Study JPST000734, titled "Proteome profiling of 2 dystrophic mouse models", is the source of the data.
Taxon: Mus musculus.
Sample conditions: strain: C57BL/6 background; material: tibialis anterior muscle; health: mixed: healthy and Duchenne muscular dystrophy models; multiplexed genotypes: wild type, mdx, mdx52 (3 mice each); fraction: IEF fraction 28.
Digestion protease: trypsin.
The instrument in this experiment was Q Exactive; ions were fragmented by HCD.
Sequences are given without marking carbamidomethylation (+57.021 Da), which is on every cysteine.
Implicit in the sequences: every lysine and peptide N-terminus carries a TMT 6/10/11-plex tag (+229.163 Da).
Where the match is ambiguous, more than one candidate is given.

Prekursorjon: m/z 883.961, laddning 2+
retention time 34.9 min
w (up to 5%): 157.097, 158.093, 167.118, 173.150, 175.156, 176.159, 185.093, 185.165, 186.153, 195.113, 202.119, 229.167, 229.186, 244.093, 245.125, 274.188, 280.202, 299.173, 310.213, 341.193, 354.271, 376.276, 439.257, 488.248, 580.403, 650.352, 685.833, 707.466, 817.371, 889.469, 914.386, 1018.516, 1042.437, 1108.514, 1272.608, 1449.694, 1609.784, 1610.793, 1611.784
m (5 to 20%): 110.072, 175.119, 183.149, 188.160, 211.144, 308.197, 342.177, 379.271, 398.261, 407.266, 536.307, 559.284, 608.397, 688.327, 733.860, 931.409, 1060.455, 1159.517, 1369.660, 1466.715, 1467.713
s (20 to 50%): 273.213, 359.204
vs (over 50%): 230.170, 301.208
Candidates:
1. APPLVENEEAEPSR	0.99
Explained intensity: 87%
Backbone bonds with an ion: 12 of 13
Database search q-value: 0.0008
Species: Mus musculus
Observed mass: 1765.907 Da
Residues the ladder does not order: P12-S13
Peaks accounted for: 157.097 internal-PS-28 | 158.093 y1-17 | 167.118 internal-PP-28 | 175.119 y1 | 183.149 internal-PL-28 | 185.093 internal-PS | 195.113 internal-PP | 211.144 internal-PL | 230.170 intact tag | 244.093 internal-EN | 245.125 y2-17 | 273.213 a1 | 301.208 b1 | 308.197 internal-PPL | 310.213 internal-PLV | 341.193 y3-18 | 342.177 y3-17 | 359.204 y3 | 398.261 b2 | 407.266 internal-PPLV | 439.257 internal-PLVE | 488.248 y4 | 536.307 internal-PPLVE | 559.284 y5 | 580.403 a4 | 608.397 b4 | 650.352 internal-PPLVEN | 688.327 y6 | 707.466 b5 | 733.860 y13^2 | 817.371 y7 | 914.386 y8-17 | 931.409 y8 | 1042.437 y9-18 | 1060.455 y9 | 1159.517 y10 | 1272.608 y11 | 1369.660 y12 | 1449.694 y13-17 | 1466.715 y13 | 1467.713 y13 13C